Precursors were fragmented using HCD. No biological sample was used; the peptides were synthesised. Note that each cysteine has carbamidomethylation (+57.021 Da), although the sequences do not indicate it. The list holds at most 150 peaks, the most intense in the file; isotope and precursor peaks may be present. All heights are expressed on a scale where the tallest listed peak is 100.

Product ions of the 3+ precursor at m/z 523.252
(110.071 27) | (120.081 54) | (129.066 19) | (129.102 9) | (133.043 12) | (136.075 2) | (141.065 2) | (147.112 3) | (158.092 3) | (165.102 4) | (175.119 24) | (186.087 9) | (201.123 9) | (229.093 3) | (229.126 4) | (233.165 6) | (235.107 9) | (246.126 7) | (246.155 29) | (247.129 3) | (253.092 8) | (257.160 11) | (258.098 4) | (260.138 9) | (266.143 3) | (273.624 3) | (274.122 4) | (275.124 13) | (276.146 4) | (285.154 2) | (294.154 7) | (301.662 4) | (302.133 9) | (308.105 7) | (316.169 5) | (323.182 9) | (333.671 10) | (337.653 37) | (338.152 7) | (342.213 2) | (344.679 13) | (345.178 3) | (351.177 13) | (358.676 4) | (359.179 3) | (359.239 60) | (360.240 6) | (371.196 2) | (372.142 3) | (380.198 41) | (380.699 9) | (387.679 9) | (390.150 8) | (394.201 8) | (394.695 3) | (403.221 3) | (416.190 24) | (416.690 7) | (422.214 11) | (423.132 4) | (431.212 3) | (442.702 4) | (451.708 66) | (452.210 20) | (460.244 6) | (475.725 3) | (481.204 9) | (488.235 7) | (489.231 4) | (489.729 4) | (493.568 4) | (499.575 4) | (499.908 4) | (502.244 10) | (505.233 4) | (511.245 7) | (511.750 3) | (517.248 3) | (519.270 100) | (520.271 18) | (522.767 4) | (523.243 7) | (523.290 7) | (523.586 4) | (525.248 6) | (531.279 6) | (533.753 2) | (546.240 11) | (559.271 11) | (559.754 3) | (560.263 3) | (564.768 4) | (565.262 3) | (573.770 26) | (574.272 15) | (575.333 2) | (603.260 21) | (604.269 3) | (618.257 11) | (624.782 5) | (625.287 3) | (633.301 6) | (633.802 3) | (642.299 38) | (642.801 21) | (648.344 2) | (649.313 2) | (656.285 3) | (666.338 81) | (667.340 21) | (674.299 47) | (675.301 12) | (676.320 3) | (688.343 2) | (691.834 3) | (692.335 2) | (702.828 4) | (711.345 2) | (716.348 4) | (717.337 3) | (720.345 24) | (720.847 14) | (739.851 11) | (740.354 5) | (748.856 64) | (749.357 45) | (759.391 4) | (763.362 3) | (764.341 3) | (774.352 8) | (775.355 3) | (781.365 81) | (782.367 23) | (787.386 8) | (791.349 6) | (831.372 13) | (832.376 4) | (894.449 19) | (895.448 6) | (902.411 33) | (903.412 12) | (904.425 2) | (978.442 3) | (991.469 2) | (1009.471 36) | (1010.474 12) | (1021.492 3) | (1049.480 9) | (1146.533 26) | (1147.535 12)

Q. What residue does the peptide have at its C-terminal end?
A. R (arginine).

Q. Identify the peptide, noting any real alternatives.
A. AGGVHHDIDFCIAR
Confidence in the match: 99%
Next best: none

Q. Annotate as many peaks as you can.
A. 519.27 is y4 | 666.34 is y5 | 781.37 is y6 | 451.71 is b9²⁺ | 748.86 is y13²⁺ | 359.24 is y3 | 120.08 is immonium F | 674.30 is b7 | 749.36 is y13²⁺ 13C | 642.30 is y10²⁺ | 337.65 is b7²⁺ | 1009.47 is y8 | 902.41 is b9 | 246.16 is y2 | 110.07 is immonium H | 573.77 is y9²⁺ | 1146.53 is y9 | 175.12 is y1 | 720.35 is y12²⁺ | 782.37 is y6 13C | 667.34 is y5 13C | 642.80 is y10²⁺ 13C | 452.21 is b9²⁺ 13C | 894.45 is y7 | 129.07 is b2 | 520.27 is y4 13C | 574.27 is y9²⁺ 13C | 720.85 is y12²⁺ 13C | 351.18 is internal-GGVH | 275.12 is internal-HH | 1147.54 is y9 13C | 903.41 is b9 13C | 1010.47 is y8 13C | 675.30 is b7 13C | 133.04 is immonium C(cam) | 422.21 is b5 | 559.27 is b6 | 739.85 is y13-H2O²⁺ | 257.16 is a4 | 502.24 is y4-NH3 | 333.67 is y5²⁺ | 260.14 is y4²⁺ | 186.09 is b3 | 481.20 is internal-HDID | 1049.48 is b10 | 390.15 is internal-HHD | 787.39 is b8 | 253.09 is internal-HD | 338.15 is b7²⁺ 13C | 294.15 is internal-GVH | 308.11 is internal-FC | 246.13 is internal-CI-CO | 525.25 is b10²⁺ | 895.45 is y7 13C | 531.28 is a6 | 633.30 is y10-H2O²⁺ | 360.24 is y3 13C | 740.35 is y13-H2O²⁺ 13C | 499.58 is y13³⁺ | 442.70 is b9-H2O²⁺ | 759.39 is a8 | 229.13 is y2-NH3 | 423.13 is internal-DFC | 274.12 is internal-CI | 564.77 is y9-H2O²⁺ | 499.91 is y13³⁺ 13C | 431.21 is internal-GVHH | 158.09 is a3 | 517.25 is prec-H2O³⁺ | 633.80 is y10-H2O²⁺ 13C | 691.83 is y11²⁺ | 247.13 is internal-HH-CO | 565.26 is y9-NH3²⁺ | 656.29 is b7-H2O | 764.34 is y6-NH3 | 649.31 is y5-NH3 | 342.21 is y3-NH3 | 692.34 is y11²⁺ 13C | 285.15 is b4 | 991.47 is y8-H2O | 711.35 is y12-H2O²⁺